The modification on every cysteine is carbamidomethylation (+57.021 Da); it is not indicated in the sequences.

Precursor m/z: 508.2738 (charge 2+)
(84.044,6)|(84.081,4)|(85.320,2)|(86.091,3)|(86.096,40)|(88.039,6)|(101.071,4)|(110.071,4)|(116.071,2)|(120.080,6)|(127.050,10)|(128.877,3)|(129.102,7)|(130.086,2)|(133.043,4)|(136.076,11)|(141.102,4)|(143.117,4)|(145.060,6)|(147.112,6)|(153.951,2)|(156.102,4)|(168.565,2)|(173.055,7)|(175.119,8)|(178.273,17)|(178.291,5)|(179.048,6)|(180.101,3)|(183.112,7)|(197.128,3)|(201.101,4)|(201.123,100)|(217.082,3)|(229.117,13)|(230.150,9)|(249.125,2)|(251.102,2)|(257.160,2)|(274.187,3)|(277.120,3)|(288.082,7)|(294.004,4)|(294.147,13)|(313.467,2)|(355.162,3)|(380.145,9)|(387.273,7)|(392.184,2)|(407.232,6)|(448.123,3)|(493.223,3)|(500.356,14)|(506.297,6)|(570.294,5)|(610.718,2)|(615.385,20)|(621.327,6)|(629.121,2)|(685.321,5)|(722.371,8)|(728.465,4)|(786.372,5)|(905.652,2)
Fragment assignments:
imm L/I 86.096
imm D 88.039
a2 145.060
b2 173.055
y1 175.119
y2-NH3 257.160
y2 274.187
b3 288.082
y3 387.273
y4 500.356
y5 615.385
y6 728.465
Top hit: GDDIDLIVR
ID confidence: very strong
PTMs: none
Chemical formula: C43H74N12O16
Precursor error: -1.5 ppm
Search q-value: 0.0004
Protein: Eukaryotic translation initiation factor 3 subunit D (EIF3D, O15371)
Residues whose order the peaks leave open: G1-D2

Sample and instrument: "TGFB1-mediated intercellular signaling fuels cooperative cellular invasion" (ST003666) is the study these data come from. The origin of the sample is Homo sapiens. Recorded for this sample: material: conditioned medium; strain: leader subpopulation. Digestion was done with trypsin. Spectra were recorded on Thermo Orbitrap Fusion Lumos Tribrid using HCD fragmentation.